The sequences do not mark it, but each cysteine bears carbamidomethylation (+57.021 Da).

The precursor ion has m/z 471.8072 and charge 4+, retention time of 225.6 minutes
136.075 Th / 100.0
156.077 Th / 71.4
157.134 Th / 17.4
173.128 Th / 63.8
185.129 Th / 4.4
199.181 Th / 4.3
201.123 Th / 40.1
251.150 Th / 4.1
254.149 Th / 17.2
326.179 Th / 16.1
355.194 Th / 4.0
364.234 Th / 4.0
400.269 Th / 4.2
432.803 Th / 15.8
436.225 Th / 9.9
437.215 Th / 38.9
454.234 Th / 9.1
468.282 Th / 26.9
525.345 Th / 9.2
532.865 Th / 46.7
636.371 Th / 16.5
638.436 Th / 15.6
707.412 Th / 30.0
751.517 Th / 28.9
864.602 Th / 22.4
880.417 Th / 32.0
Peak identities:
532.865	y9²⁺
707.412	b8
751.517	y6
468.282	b5
864.602	y7
254.149	int. PGV
636.371	b7
432.803	y7²⁺
638.436	y5
525.345	y4
364.234	int. LIH
Candidate: IPGVTPAAISLLLIHLKK
Confidence: very likely
Alternatives: nothing close
PTMs: none; Formula: C90H158N22O21; Calculated mass: 1883.1972 Da; Mass error: +1.3 ppm; Bonds covered: 8 of 17; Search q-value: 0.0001; Protein match: tRNA uridine 5-carboxymethylaminomethyl modification enzyme MnmG (mnmG, Q88RW8); Precursor neutral mass: 1883.200 Da; Order taken from the database: I1-T5, P6-A7, S10-L11, H15-K18

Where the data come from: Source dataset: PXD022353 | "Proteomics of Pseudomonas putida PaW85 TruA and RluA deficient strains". Sample species: Pseudomonas putida KT2440. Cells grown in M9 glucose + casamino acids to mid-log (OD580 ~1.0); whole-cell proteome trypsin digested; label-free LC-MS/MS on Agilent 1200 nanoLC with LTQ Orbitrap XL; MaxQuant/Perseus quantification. Sample conditions: strain: PaW85 (KT2440 isogenic); material: whole cells; genotype: truA deletion; medium: M9 glucose + casamino acids; time: mid-log phase. For digestion, trypsin was used. The data come from LTQ Orbitrap XL.